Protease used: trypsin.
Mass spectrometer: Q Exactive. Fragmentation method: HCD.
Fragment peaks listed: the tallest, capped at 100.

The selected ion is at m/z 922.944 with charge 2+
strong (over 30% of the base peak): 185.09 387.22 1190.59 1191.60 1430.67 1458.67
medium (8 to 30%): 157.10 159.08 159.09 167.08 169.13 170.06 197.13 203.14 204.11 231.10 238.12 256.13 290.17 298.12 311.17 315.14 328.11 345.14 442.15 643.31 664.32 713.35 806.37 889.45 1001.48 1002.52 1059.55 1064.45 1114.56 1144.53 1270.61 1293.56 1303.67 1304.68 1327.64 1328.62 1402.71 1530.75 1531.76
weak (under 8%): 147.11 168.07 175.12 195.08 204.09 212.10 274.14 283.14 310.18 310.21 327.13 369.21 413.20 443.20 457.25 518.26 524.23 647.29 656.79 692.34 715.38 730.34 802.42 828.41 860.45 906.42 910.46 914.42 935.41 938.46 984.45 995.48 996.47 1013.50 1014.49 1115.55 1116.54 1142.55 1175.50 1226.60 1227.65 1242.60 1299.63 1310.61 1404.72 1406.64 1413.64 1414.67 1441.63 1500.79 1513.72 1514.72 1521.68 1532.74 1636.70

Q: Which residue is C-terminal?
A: Leucine or isoleucine [L/I].

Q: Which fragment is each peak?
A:
* 203.14 = y2+
* 290.17 = y3+
* 387.22 = y4+
* 518.26 = y5+
* 1530.75 = y15+
* 315.14 = b2+
* 443.20 = b3+
* 713.35 = b6+
* 938.46 = b8+
* 995.48 = b9+
* 1142.55 = b10+
* 1270.61 = b11+
* 664.32 = b12++
* 1458.67 = b13+
* 369.21 = y4-H2O+
* 1513.72 = y15-NH3+
* 298.12 = b2-NH3+
* 1310.61 = b12-NH3+
* 1441.63 = b13-NH3+
* 910.46 = a8+
* 1430.67 = a13+
* 238.12 = internal PSA-H2O
* 256.13 = internal PSA
* 283.14 = internal PQG
* 159.09 = immonium W
* 1514.72 = y15-NH3+ 13C
* 1531.76 = y15+ 13C

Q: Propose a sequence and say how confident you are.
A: WQQGGRPQGFQGMPSAL (confident, 99%)

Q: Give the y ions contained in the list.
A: y2, y3, y4, y5 and y15.

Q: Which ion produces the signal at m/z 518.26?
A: m/z 518.26 corresponds to y5+, i.e. the last 5 residues (MPSAL), charge 1+.